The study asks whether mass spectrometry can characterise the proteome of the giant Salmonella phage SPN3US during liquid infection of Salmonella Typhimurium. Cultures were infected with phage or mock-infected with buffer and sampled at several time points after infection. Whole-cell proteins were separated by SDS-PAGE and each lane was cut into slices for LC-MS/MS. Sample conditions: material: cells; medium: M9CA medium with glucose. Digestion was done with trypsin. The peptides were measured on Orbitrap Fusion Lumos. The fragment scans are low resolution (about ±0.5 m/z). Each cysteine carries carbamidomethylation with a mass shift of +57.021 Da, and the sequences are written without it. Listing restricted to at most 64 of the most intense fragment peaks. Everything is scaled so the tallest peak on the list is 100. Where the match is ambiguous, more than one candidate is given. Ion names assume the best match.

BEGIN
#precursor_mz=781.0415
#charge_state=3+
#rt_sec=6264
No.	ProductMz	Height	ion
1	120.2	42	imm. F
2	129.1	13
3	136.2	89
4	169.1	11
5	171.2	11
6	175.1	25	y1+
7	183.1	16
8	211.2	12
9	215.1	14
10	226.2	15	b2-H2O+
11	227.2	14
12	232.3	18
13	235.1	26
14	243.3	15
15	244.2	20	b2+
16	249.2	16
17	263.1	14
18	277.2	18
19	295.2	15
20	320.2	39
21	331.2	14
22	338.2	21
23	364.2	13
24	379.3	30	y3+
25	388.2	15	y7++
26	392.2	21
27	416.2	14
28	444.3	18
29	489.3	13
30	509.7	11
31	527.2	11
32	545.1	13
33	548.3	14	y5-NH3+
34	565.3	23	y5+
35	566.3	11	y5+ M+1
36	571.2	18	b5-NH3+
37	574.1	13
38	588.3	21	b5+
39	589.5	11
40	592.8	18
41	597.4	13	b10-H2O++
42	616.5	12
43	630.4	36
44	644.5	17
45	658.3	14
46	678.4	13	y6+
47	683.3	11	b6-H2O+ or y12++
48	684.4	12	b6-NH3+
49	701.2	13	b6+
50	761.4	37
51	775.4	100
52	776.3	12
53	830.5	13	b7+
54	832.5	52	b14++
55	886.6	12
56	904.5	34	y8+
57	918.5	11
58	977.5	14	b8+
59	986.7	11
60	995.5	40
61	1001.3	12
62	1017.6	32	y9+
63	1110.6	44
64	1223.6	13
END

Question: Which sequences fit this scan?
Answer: {"QDQTDIEM(+15.99)FSLLEPIADGFR": "confident"}

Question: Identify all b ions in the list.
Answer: b2, b5, b6, b7, b8 and b14.

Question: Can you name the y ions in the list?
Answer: y1, y3, y5, y6, y7, y8 and y9.

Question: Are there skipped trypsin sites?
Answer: No missed cleavages.